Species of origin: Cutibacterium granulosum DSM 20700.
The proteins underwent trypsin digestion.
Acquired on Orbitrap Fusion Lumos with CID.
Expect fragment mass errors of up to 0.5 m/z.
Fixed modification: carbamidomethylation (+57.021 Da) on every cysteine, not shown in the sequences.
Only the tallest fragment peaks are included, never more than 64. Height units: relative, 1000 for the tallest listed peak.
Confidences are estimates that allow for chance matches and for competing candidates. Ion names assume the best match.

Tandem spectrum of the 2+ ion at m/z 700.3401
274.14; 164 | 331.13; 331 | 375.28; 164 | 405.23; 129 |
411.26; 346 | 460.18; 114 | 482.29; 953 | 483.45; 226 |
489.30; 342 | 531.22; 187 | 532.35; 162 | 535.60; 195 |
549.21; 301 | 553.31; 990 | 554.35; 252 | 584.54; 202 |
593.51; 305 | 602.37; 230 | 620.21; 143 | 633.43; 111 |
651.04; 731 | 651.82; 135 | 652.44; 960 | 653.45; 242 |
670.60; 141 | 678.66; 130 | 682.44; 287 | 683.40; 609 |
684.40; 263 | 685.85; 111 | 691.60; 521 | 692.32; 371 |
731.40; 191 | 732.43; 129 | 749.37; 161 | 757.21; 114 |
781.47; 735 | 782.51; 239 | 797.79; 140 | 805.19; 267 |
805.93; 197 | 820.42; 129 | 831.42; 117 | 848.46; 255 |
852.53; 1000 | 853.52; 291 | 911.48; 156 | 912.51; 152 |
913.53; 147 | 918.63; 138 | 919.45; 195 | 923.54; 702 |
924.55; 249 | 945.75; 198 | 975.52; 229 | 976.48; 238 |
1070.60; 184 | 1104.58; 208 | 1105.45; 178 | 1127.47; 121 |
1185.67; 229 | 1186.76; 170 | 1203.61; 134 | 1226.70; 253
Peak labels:
y3 375.28
b5 482.29
b5 iso1 483.45
y4 489.30
y10^2 602.37
y11^2 651.04
prec-18^2 691.60
prec-17^2 692.32
b8 911.48
y7 918.63
y8 975.52
y9 or b10-18 1104.58
y10 1203.61
Possible peptides:
1) VPVEGWQDNPMK (0.99)
PTMs: none; Theoretical neutral mass: 1398.6602 Da; Error: +3.9 ppm; Intensity explained: 24%; Cleavages seen: 6 of 11; Protein: Methionine--tRNA ligase (metG, U1EWJ4); Measured neutral mass: 1398.666 Da